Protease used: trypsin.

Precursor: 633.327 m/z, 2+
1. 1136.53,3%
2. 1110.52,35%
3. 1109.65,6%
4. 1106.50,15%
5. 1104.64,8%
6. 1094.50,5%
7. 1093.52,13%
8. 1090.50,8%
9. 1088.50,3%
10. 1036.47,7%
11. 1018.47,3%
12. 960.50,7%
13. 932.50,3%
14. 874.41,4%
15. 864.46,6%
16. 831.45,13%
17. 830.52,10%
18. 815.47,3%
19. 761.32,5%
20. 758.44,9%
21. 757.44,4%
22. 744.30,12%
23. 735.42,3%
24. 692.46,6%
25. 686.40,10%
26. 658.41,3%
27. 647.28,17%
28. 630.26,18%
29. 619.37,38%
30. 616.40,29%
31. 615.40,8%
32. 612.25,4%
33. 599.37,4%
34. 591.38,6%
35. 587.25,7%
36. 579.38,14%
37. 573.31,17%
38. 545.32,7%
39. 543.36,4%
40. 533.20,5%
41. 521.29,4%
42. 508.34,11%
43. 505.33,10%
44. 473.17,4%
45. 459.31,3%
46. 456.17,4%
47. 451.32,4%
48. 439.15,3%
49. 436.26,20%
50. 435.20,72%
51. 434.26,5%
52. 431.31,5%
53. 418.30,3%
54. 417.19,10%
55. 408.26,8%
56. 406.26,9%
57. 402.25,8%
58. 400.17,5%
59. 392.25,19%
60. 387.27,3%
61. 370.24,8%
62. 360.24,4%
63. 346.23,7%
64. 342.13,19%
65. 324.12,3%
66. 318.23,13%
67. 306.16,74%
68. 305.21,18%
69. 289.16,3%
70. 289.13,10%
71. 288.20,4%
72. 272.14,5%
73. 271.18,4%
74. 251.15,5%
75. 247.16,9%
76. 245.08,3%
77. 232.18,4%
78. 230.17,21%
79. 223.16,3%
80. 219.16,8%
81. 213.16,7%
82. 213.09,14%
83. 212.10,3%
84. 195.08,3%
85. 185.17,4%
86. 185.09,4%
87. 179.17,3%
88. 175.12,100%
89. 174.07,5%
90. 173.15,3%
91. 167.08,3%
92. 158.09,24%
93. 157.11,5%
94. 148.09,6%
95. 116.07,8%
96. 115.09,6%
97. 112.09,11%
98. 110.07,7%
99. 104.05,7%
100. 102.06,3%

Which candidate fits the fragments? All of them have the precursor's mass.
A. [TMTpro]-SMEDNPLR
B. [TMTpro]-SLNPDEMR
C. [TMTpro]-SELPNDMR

Answer: B
The b and y ion matches total 4 for A, 11 for B and 6 for C.

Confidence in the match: 0.99
Fragment matches: y1 175.12, y2 306.16, y3 435.20, y5 647.28, y6 761.32, y7 874.41, b1 392.25, b2 505.33, b3 619.37, b5 831.45, b6 960.50, y1-H2O 157.11, y1-NH3 158.09, y2-NH3 289.13, y3-H2O 417.19, y4-NH3 533.20, y5-NH3 630.26, y6-NH3 744.30, a3 591.38, a6 932.50, int PD-CO 185.09, int NP 212.10, int PD 213.09, int DE 245.08, int PDE-H2O 324.12, int PDE 342.13, int NPDE 456.17, int PDEM 473.17, imm(E) 102.06, imm(M) 104.05, imm(R-NH3) 112.09, cleaved tag 305.21